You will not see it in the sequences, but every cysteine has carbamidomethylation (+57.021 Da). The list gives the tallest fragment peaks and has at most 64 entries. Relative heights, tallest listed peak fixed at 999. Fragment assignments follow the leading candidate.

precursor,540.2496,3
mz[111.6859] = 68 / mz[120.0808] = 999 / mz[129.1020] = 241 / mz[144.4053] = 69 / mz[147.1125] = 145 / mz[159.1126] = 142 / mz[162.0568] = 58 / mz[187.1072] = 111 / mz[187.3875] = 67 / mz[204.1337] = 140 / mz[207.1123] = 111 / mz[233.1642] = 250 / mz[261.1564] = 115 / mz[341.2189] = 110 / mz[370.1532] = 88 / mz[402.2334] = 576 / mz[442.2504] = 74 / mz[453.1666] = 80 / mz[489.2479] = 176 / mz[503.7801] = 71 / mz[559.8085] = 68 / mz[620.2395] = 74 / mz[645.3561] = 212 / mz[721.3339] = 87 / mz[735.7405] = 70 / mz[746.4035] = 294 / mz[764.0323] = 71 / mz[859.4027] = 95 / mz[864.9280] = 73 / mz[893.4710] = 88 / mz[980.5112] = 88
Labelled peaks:
120.08,F immonium
129.10,y1-H2O
147.11,y1
233.16,a2
261.16,b2
370.15,int(HMT)
489.25,y4
721.33,y6
Ranked matches:
1. LFEGENAHMTPMNK: 0.90
Modified residues: none
Molecular formula: C69H107N19O22S2
Precursor error: -0.6 ppm
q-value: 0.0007
From protein: IQ motif containing GTPase activating protein 2 (IQGAP2, A0A671TM12)
Probable co-eluting peptide: VSFTGSVPTGK, charge 2, m/z 540.29; its peaks: b2 187.11, y2 204.13, y4 402.23, y7 645.36, y8 746.40, y9 893.47, y10 980.51

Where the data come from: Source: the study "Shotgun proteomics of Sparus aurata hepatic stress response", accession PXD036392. Sample: Sparus aurata. The sample: material: liver; trial: net handling; time: 45 days. Protease for the digest: trypsin. The peptides were measured on Q Exactive.